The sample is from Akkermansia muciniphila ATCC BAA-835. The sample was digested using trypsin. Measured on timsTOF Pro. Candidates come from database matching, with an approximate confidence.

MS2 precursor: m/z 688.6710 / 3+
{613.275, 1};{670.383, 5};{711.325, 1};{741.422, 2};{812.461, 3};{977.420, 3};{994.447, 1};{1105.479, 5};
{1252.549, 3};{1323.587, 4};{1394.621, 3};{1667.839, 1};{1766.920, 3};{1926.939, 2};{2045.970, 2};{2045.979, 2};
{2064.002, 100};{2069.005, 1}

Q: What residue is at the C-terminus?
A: Arginine (R).

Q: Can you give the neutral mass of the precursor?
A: The neutral mass is 2062.991 Da, from (m/z − 1.00728) × 3.

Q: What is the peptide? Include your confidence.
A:
* HC[Carbamidomethyl]VTVGGHEQFAAPVLEGR, 0.99

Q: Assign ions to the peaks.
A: y6 (670.383), y7 +A (741.422), y8 +A (812.461), y16 (1667.839), y17 +V (1766.920), y18 +C[Carbamidomethyl] (1926.939), b7 (711.325), b9 +HE (977.420), b10 +Q (1105.479), b11 +F (1252.549), b12 +A (1323.587), b13 +A (1394.621), p (2064.002)